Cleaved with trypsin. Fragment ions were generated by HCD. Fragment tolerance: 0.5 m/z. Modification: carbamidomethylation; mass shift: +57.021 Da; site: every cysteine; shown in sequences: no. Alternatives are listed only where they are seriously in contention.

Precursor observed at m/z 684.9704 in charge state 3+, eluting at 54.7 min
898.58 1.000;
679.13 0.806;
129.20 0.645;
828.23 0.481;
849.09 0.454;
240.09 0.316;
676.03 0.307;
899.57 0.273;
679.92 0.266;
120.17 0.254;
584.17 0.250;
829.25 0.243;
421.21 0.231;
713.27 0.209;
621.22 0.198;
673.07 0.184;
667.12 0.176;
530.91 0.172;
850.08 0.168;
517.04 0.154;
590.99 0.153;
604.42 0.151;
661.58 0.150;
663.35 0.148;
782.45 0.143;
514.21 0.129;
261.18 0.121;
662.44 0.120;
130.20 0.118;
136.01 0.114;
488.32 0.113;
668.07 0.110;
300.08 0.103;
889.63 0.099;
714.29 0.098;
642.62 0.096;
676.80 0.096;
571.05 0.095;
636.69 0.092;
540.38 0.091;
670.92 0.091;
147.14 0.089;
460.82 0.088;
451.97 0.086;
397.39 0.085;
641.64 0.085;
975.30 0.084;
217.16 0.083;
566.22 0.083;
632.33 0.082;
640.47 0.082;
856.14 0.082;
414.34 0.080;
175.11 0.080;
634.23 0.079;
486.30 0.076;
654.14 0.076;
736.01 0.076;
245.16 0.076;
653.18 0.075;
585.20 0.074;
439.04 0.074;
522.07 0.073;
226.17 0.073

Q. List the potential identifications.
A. {"EKVYREDSAFDEYCNK": "very strong"}

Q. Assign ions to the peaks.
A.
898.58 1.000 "y14++";
679.13 0.806 "precursor-H2O+++";
129.20 0.645 "unassigned";
828.23 0.481 "y6+";
849.09 0.454 "y13++";
240.09 0.316 "b2-H2O+";
676.03 0.307 "unassigned";
899.57 0.273 "unassigned";
679.92 0.266 "unassigned";
120.17 0.254 "unassigned";
584.17 0.250 "y4+";
829.25 0.243 "y6+ isotope";
421.21 0.231 "y3+";
713.27 0.209 "y5+";
621.22 0.198 "unassigned";
673.07 0.184 "unassigned";
667.12 0.176 "unassigned";
530.91 0.172 "unassigned";
850.08 0.168 "unassigned";
517.04 0.154 "unassigned";
590.99 0.153 "unassigned";
604.42 0.151 "b10-H2O++";
661.58 0.150 "unassigned";
663.35 0.148 "unassigned";
782.45 0.143 "unassigned";
514.21 0.129 "unassigned";
261.18 0.121 "y2+";
662.44 0.120 "unassigned";
130.20 0.118 "unassigned";
136.01 0.114 "immonium Y";
488.32 0.113 "y7++";
668.07 0.110 "unassigned";
300.08 0.103 "unassigned";
889.63 0.099 "unassigned";
714.29 0.098 "y5+ isotope";
642.62 0.096 "unassigned";
676.80 0.096 "unassigned";
571.05 0.095 "unassigned";
636.69 0.092 "unassigned";
540.38 0.091 "unassigned";
670.92 0.091 "b11++";
147.14 0.089 "y1+";
460.82 0.088 "b7++";
451.97 0.086 "unassigned";
397.39 0.085 "unassigned";
641.64 0.085 "unassigned";
975.30 0.084 "y7+";
217.16 0.083 "unassigned";
566.22 0.083 "y4-H2O+ or y13+++";
632.33 0.082 "unassigned";
640.47 0.082 "unassigned";
856.14 0.082 "unassigned";
414.34 0.080 "unassigned";
175.11 0.080 "unassigned";
634.23 0.079 "unassigned";
486.30 0.076 "unassigned";
654.14 0.076 "unassigned";
736.01 0.076 "unassigned";
245.16 0.076 "unassigned";
653.18 0.075 "unassigned";
585.20 0.074 "y4+ isotope";
439.04 0.074 "unassigned";
522.07 0.073 "unassigned";
226.17 0.073 "unassigned"